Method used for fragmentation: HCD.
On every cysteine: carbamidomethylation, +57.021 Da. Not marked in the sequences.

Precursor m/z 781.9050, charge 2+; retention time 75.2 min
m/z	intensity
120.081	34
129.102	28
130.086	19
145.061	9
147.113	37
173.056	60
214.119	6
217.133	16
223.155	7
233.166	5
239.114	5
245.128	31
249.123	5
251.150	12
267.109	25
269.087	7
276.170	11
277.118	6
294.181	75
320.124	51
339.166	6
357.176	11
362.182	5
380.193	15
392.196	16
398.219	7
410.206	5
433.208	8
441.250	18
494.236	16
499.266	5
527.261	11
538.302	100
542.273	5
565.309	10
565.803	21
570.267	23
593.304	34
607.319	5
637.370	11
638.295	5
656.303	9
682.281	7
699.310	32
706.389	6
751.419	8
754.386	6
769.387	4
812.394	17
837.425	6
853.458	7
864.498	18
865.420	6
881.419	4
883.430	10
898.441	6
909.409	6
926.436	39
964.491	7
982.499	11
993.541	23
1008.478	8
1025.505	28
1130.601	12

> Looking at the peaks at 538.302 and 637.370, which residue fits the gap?
The two peaks differ by 99.068; this matches valine (V), residue mass 99.068.

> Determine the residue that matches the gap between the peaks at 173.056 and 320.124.
Gap 147.068: phenylalanine (F), residue mass 147.068.

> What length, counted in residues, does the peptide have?
12 residues long.

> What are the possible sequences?
[Carbamyl]-EFLHELNVPFFK [99%]

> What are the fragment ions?
imm. F 120.081; y1-H2O 129.102; y1-NH3 130.086; a1 145.061; y1 147.113; b1 173.056; internal NV 214.119; internal PF-CO 217.133; internal LH-CO 223.155; internal HE-CO 239.114; internal PF 245.128; internal LH 251.150; internal HE 267.109; y2-H2O 276.170; y2 294.181; b2 320.124; internal ELN-H2O 339.166; internal ELN 357.176; internal LHE-H2O 362.182; internal LHE 380.193; internal PFF 392.196; internal FLH 398.219; b3 433.208; y3 441.250; internal HELN 494.236; internal FLHE 527.261; y4 538.302; a4 542.273; y9^2 565.803; b4 570.267; y5 637.370; b5 699.310; y6 751.419; b6 812.394; y7 864.498; a7 898.441; b7-NH3 909.409; b7 926.436; y8 993.541; b8-NH3 1008.478; b8 1025.505; y9 1130.601